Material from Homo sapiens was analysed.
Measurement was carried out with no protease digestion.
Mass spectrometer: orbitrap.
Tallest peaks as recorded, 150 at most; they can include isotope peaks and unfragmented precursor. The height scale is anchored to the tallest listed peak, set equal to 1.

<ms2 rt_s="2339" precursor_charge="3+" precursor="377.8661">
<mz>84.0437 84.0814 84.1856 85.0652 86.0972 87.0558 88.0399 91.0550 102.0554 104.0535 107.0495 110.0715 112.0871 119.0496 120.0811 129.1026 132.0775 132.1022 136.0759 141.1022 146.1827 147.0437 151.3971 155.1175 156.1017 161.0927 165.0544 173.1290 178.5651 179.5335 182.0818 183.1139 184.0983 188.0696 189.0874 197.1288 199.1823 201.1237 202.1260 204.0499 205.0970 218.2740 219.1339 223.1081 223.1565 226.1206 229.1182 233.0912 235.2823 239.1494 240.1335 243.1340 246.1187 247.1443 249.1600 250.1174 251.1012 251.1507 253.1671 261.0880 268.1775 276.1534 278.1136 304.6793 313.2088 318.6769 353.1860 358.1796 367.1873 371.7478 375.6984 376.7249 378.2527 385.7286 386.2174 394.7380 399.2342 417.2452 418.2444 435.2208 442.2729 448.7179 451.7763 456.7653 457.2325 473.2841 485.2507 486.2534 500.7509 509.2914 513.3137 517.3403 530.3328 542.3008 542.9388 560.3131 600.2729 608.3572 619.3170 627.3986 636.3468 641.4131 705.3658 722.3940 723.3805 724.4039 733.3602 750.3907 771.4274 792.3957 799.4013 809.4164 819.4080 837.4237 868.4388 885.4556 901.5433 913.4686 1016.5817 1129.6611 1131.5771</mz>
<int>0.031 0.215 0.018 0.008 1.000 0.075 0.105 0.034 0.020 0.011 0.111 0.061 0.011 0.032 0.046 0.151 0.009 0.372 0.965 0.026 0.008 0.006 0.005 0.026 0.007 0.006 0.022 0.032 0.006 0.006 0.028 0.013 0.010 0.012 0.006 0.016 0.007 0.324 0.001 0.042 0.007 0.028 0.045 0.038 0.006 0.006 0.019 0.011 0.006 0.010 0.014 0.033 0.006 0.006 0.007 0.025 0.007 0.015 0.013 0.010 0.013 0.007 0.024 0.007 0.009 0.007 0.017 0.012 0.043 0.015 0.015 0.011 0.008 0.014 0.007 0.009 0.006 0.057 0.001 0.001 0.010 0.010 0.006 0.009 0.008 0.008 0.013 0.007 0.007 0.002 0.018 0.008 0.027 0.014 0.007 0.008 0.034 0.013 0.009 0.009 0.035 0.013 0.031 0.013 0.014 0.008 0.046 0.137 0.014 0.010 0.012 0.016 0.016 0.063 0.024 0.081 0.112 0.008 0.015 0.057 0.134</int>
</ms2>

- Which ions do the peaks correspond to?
  86.10 Imm-L/I, 136.08 Imm-Y, 132.10 y1+, 201.12 y2-H2O+, 84.08 Imm-K-NH3, 750.39 b6+, 1131.58 precursor+, 87.06 Imm-N, 733.36 b6-NH3+, 219.13 y2+, 367.19 b6-NH3++, 223.11 int(YS-CO), 636.35 b5+, 250.12 int(YN-CO), 278.11 int(YN), 375.70 b6++, 722.39 a6+, 268.18 b2-NH3+, 112.09 Imm-R-NH3, 233.09 int(YS-H2O), 448.72 b7-NH3++, 619.32 b5-NH3+, 457.23 b7++, 473.28 b4+, 500.75 b8++, 251.10 int(YS), 318.68 b5++, 189.09 int(ST), 161.09 int(ST-CO), 202.13 y2-H2O+ isotope

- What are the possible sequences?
  1. KRSTYNYSL (0.99)